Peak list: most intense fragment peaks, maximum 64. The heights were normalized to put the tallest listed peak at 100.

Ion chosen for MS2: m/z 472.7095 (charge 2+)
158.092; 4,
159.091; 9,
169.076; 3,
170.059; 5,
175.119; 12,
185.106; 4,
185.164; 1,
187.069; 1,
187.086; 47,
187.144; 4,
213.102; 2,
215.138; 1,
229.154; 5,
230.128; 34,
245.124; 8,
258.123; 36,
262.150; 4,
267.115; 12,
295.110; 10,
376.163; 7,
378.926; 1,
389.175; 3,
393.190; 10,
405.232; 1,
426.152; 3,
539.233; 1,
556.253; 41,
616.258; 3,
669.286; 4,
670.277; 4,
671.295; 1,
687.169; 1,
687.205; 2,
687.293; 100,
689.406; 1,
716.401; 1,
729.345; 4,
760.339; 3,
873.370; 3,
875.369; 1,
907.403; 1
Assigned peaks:
y1 175.119
y2 262.150
y3 393.190
y4 556.253
y5 687.293
y6 873.370
b2 258.123
y1-NH3 158.092
y2-NH3 245.124
y3-NH3 376.163
y4-NH3 539.233
y5-H2O 669.286
a2 230.128
internal MY-CO 267.115
internal MY 295.110
internal MYM 426.152
Imm-W 159.091
Best hit: AWMYMSR
Estimated probability: 0.99
Modifications: none; Theoretical neutral mass: 943.4044 Da; Error: +0.0 ppm; Explained intensity: 75%; Bonds covered: 6 of 6; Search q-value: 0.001; Source protein: Methyl-coenzyme M reductase subunit gamma (MMALV_03990, M9SFZ4); Position in protein: 106-112

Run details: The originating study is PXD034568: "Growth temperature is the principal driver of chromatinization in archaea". Conditions of this sample: organism: Methanomassiliicoccus luminyensis; strain: DSM 25720; material: cells; extract: whole cell extract; time: 10 days growth. The sample was digested using trypsin. Instrument: Q Exactive (fragmentation by HCD).